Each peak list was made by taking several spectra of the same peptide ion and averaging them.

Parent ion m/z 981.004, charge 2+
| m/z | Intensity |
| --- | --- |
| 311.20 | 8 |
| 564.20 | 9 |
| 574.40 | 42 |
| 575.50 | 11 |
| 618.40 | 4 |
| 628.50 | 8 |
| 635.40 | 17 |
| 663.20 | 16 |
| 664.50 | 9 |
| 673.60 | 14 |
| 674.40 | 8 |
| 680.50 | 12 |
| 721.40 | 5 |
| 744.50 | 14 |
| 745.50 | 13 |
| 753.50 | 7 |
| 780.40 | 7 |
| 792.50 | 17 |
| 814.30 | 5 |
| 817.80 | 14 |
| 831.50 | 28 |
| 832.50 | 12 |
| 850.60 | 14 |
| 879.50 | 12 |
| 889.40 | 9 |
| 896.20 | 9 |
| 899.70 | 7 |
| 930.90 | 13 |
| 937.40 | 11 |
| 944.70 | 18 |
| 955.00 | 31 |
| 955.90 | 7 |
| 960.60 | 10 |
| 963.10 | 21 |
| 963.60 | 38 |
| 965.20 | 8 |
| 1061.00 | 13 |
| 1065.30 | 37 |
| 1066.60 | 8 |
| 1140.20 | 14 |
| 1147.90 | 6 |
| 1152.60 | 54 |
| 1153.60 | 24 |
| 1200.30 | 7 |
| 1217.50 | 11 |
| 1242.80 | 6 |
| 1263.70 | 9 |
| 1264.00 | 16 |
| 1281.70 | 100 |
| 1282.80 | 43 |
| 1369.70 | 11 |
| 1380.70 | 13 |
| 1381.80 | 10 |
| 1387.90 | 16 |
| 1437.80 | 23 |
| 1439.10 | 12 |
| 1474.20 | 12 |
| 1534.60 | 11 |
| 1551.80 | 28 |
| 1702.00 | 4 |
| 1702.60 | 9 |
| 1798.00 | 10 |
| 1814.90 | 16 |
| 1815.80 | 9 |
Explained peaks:
311.20: b2
564.20: b5-NH3
574.40: y5
575.50: y5 iso1
663.20: b6-NH3
673.60: y6
674.40: y6 iso1
680.50: b6
744.50: y7
792.50: b7-NH3
831.50: y8
832.50: y8 iso1
879.50: b8-NH3
899.70: y17²⁺
960.60: y9-H2O
1152.60: y11
1153.60: y11 iso1
1217.50: b11
1263.70: y12-H2O
1281.70: y12
1282.80: y12 iso1
1369.70: b13-H2O
1380.70: y13
1381.80: y13 iso1
1437.80: y14
1551.80: y15
1702.00: b16
1798.00: y17
1814.90: b17
1815.80: b17 iso1
Shortlist: {"YFVNGVESSFSAVSNLLK": "99%"}
Formula: C90H137N21O28 | Theoretical neutral mass: 1959.9942 Da | Backbone bonds with an ion: 13 of 17 | Source protein: Structural maintenance of chromosomes protein 4 (cut3, P41004) | Species: Schizosaccharomyces pombe | Order taken from the database: S8-F10, S14-L16

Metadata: Species sampled: Schizosaccharomyces pombe. Fragmentation | CID. Fragment m/z values are accurate only to about 0.5.